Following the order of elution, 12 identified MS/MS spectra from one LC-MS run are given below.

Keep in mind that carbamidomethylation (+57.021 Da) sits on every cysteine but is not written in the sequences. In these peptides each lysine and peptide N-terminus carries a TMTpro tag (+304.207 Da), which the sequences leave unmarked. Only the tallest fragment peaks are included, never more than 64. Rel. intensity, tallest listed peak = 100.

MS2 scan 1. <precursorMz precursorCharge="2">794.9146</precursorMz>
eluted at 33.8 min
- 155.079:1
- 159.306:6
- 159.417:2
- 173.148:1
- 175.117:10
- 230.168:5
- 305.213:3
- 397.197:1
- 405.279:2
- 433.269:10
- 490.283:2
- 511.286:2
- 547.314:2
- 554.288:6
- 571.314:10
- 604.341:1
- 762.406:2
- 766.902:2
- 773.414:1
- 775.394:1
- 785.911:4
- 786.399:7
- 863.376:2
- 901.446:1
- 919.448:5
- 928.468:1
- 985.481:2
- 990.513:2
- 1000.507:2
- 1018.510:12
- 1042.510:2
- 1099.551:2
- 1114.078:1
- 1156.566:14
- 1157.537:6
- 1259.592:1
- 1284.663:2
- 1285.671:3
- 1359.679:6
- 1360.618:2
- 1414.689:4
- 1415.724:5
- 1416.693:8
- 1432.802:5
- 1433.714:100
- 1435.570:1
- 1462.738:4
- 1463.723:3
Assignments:
y1 +R: 175.117
y5: 571.314
y10: 928.468
y11 +G: 985.481
y12 +G: 1042.510
y13 +G: 1099.551
y14 +G: 1156.566
b1 +Q: 433.269
b2 +G: 490.283
b3 +G: 547.314
b4 +G: 604.341
b7 +GGG: 775.394
b9 +GS: 919.448
b10 +V: 1018.510
b13 +PGI: 1285.671
b14 +E: 1414.689
y5-NH3: 554.288
b9-H2O: 901.446
b10-H2O: 1000.507
a1: 405.279
a10: 990.513
prec-H2O++: 785.911
prec-NH3++: 786.399
cleaved tag: 305.213
Call: QGGGGGGGSVPGIER (secure)

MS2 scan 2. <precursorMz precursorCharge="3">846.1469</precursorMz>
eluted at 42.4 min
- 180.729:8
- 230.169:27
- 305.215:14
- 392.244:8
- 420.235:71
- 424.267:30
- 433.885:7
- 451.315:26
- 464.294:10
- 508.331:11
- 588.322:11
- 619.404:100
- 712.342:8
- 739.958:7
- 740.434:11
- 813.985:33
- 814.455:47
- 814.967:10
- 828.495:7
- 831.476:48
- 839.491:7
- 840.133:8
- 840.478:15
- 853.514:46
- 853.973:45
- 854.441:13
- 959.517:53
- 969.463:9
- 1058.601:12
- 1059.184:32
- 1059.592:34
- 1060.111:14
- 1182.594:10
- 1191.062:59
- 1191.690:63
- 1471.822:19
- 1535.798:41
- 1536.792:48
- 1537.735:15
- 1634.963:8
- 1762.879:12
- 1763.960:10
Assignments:
y1 +K: 451.315
y3 +PA: 619.404
y5 +PD: 831.476
y8++ +SQK: 739.958
y10 +GV: 1634.963
b1 +D: 420.235
b3 +PA: 588.322
b7: 959.517
b8 +V: 1058.601
y5-NH3: 814.455
a1: 392.244
prec-H2O+++: 840.133
prec-NH3+++: 840.478
Call: DPALNSGVSQKPDPAK (secure)

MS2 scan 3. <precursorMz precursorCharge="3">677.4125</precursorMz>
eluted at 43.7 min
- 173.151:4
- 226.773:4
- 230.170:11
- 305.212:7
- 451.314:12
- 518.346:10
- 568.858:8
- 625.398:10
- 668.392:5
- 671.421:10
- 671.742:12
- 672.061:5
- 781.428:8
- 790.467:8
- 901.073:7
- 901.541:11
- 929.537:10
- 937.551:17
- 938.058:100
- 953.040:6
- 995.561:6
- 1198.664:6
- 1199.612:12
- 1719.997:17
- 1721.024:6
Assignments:
y1 +K: 451.314
y4 +TND: 781.428
y6 +TI: 995.561
b4++: 518.346
b5++ +T: 568.858
b6++ +I: 625.398
b9++ +TND: 790.467
prec-H2O+++: 671.421
prec-NH3+++: 671.742
cleaved tag: 305.212
Call: ANKITITNDK (probable)

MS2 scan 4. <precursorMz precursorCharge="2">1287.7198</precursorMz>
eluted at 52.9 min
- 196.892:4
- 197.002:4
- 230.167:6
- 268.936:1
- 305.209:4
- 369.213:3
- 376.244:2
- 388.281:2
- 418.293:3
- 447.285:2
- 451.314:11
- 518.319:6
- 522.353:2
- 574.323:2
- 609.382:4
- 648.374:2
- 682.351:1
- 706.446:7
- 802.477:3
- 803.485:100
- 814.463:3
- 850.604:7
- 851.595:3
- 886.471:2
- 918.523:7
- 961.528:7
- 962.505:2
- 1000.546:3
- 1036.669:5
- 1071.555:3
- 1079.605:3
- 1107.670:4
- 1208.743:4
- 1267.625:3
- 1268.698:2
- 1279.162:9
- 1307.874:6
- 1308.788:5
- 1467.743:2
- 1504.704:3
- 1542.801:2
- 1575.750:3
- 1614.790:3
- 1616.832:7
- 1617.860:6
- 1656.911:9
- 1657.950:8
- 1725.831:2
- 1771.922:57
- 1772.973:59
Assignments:
y1 +K: 451.314
y2 +A: 522.353
y3 +S: 609.382
y4 +P: 706.446
y5 +P: 803.485
y6 +D: 918.523
y9 +SFD: 1267.625
y11 +TV: 1467.743
b1 +L: 418.293
b2 +K: 850.604
b4 +GE: 1036.669
b5 +A: 1107.670
b6 +T: 1208.743
b10: 1656.911
b11 +D: 1771.922
b11++: 886.471
cleaved tag: 305.209
Call: LKGEATVSFDDPPSAK (secure)

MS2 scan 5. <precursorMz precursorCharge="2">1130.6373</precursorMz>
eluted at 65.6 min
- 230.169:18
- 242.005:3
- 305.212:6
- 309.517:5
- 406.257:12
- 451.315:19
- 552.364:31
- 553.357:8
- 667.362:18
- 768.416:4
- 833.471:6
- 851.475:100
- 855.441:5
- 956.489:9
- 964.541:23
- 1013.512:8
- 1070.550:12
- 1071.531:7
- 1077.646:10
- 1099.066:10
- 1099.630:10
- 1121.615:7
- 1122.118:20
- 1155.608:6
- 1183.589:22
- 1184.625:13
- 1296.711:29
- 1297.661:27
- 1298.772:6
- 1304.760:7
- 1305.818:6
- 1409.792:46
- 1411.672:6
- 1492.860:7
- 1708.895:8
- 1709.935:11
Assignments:
y1 +K: 451.315
y2 +T: 552.364
y5 +PSD: 851.475
y6 +L: 964.541
y7 +L: 1077.646
y10 +GGL: 1304.760
y12 +ST: 1492.860
b1 +T: 406.257
b3 +FN: 667.362
b4 +T: 768.416
b5 +S: 855.441
b6 +T: 956.489
b7 +G: 1013.512
b8 +G: 1070.550
b10 +LL: 1296.711
b11 +L: 1409.792
b14 +PSD: 1708.895
y5-H2O: 833.471
prec-H2O++: 1121.615
prec-NH3++: 1122.118
cleaved tag: 305.212
Call: TFNTSTGGLLLPSDTK (probable)

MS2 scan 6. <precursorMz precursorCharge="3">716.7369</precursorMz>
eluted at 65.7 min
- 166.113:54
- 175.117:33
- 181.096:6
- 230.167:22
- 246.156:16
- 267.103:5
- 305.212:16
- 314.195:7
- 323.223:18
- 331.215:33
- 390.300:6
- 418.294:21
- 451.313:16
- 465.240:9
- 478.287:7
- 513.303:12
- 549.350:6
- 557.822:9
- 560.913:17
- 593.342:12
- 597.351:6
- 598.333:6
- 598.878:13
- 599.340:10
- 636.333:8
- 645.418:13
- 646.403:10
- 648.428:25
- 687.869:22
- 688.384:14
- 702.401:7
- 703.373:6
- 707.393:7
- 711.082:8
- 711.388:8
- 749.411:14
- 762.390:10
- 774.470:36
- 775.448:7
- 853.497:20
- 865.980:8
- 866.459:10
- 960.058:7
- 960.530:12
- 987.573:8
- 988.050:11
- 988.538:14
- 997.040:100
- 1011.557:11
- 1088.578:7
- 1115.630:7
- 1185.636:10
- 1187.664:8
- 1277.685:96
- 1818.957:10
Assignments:
y1 +R: 175.117
y2 +R: 331.215
y2++: 166.113
y12: 1277.685
y13++ +P: 687.869
b1 +I: 418.294
b3 +IN: 645.418
b4 +E: 774.470
y2-NH3: 314.195
y5-H2O: 598.333
y6-NH3: 762.390
y10-NH3: 1088.578
b5-H2O: 853.497
a1: 390.300
cleaved tag: 305.212
Call: IINEPTAAAIAYGLDRR (probable)

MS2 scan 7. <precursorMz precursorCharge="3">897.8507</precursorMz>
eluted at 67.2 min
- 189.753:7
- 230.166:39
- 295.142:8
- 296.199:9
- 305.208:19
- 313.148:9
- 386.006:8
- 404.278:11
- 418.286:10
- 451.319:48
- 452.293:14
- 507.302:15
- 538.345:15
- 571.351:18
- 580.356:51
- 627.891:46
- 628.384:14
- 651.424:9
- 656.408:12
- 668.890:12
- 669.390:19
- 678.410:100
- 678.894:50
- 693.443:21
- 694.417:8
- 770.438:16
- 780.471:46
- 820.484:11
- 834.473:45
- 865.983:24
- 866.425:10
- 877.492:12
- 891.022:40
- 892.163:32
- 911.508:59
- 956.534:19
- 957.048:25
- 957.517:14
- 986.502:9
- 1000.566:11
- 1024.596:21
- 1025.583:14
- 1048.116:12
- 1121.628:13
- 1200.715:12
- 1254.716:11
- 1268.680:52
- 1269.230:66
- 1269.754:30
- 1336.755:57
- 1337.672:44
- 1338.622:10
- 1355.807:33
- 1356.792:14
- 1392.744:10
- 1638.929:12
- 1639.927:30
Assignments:
y1 +K: 451.319
y2 +E: 580.356
y3 +L: 693.443
y4 +S: 780.471
y5 +M: 911.508
y6 +I: 1024.596
y9 +PSQ: 1336.755
y9++: 668.890
b4++: 571.351
b5++ +L: 627.891
b6 +T: 1355.807
b6++: 678.410
b8++ +PS: 770.438
b9++ +Q: 834.473
b10++ +I: 891.022
b11++ +M: 956.534
b6-H2O++: 669.390
prec-NH3+++: 892.163
int PSQ: 313.148
Call: FKEQLTPSQIMSLEK (secure)

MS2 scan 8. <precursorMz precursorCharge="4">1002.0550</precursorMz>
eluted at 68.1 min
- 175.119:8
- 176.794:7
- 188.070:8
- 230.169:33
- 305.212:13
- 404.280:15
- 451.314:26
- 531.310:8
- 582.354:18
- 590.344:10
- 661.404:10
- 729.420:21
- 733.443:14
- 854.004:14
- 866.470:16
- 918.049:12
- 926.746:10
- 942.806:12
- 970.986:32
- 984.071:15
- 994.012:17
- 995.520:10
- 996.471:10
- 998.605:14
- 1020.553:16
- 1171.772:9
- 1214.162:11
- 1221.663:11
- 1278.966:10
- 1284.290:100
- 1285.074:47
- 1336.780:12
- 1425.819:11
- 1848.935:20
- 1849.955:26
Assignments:
y1 +K: 451.314
y2 +M: 582.354
y3 +F: 729.420
y4 +H: 866.470
y5 +E: 995.520
y12++: 1020.553
b1 +V: 404.280
b4 +GTV: 661.404
b11++: 854.004
b12++ +Q: 918.049
cleaved tag: 305.212
Call: VGTVIGSNKLEQMPSKEDAIEHFMK (probable)

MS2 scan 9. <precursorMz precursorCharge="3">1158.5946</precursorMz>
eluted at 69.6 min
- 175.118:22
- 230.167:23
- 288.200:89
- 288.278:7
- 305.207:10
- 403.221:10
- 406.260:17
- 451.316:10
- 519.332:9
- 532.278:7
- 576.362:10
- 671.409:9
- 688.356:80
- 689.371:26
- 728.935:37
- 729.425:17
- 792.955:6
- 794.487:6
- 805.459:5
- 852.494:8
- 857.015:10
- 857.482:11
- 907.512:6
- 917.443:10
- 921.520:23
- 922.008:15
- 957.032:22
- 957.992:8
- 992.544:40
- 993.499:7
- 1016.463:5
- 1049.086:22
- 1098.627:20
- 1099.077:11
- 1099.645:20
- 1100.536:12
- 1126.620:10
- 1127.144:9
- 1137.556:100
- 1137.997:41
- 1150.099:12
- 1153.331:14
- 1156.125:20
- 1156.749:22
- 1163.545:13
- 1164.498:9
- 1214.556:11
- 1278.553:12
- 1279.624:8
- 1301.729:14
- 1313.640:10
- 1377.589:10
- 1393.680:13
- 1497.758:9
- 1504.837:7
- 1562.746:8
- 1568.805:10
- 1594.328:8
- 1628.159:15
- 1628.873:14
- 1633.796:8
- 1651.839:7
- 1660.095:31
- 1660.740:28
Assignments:
y1 +R: 175.118
y2 +L: 288.200
y3 +D: 403.221
y4 +E: 532.278
y6 +GV: 688.356
y8 +ND: 917.443
y10 +M(ox)V: 1163.545
y11 +D: 1278.553
b1 +T: 406.260
b3 +LG: 576.362
b5 +LY: 852.494
b7++ +GK: 671.409
b8++ +D: 728.935
b9++ +Q: 792.955
b11++ +QE: 921.520
b12++ +A: 957.032
b13++ +A: 992.544
b14++ +L: 1049.086
b15++ +V: 1098.627
b16++ +D: 1156.125
y11-CH4SO: 1214.556
Call: TLGLYGKDQQEAALVDM(ox)VNDGVEDLR (secure)

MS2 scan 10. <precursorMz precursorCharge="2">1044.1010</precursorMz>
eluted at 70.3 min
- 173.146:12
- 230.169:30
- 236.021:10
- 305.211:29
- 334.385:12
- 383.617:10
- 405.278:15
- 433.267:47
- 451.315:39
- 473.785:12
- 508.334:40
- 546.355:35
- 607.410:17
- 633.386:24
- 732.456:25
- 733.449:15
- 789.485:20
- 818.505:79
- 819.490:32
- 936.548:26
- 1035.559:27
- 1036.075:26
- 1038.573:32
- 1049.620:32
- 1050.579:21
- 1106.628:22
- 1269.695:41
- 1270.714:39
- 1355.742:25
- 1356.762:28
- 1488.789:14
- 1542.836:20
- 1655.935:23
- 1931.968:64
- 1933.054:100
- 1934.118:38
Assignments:
y1 +K: 451.315
y2 +G: 508.334
y3 +V: 607.410
y5 +PN: 818.505
y7 +GY: 1038.573
y10 +GFI: 1355.742
b1 +Q: 433.267
b2 +I: 546.355
b3 +S: 633.386
b4 +V: 732.456
b5 +G: 789.485
b6 +F: 936.548
b7 +I: 1049.620
b8 +G: 1106.628
b9 +Y: 1269.695
a1: 405.278
cleaved tag: 305.211
Call: QISVGFIGYPNVGK (secure)

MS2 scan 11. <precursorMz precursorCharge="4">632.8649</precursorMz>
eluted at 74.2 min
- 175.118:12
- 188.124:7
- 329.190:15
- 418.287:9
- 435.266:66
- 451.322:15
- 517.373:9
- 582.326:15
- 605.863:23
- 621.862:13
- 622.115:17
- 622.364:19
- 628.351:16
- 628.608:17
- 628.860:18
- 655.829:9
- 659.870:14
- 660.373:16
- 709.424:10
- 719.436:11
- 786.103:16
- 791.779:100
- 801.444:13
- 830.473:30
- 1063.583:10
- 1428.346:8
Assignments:
y1 +R: 175.118
y3 +PG: 329.190
y8++: 435.266
y11++ +ILD: 605.863
b4: 719.436
b9++: 659.870
b12++ +ILD: 830.473
prec-NH3++++: 628.608
prec-NH3++++ iso1: 628.860
b9++ iso1: 660.373
Call: VIMATNRIDILDSALLRPGR (probable)

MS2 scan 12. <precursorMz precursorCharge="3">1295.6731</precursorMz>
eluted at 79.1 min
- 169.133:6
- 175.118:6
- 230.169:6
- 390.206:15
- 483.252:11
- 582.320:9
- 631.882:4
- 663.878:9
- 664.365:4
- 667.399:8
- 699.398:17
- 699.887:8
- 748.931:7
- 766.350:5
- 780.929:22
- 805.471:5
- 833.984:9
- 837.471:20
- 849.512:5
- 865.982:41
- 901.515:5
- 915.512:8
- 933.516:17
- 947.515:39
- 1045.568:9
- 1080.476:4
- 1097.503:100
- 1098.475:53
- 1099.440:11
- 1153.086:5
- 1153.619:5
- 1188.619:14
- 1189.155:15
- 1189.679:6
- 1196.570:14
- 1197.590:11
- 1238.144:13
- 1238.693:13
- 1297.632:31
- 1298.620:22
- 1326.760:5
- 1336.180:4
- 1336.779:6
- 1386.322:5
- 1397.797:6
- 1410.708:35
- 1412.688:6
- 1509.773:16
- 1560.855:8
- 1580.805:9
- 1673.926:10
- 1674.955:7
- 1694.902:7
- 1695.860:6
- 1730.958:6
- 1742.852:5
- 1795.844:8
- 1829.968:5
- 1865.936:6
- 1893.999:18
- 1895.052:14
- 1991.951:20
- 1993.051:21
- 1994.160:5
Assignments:
y1 +R: 175.118
y3 +SQ: 390.206
y6 +FND: 766.350
y9 +PAY: 1097.503
y10 +V: 1196.570
y11 +T: 1297.632
y12 +I: 1410.708
y13 +V: 1509.773
y14 +A: 1580.805
b6: 1326.760
b6++: 663.878
b7 +A: 1397.797
b7++: 699.398
b8 +Y: 1560.855
b8++: 780.929
b9 +L: 1673.926
b9++: 837.471
b10 +G: 1730.958
b10++: 865.982
b11 +Y: 1893.999
b11++: 947.515
b13++ +PV: 1045.568
b16++ +TNA: 1188.619
y9-NH3: 1080.476
y24-NH3++: 1336.180
int PVTNA: 483.252
int PVTNAV: 582.320
Call: M(ox)KEIAEAYLGYPVTNAVITVPAYFNDSQR (secure)

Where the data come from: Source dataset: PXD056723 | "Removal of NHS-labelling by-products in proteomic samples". The study covers Homo sapiens and Bos taurus. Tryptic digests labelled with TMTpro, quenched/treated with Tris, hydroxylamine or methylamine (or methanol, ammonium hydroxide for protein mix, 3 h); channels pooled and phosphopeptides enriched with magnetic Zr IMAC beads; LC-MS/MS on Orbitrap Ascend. Experimental condition: strain: Expi293; material: cell line tryptic peptides; treatment: Tris quench. Proteins were cut into peptides with trypsin. MS/MS on Orbitrap Ascend, fragmentation by HCD.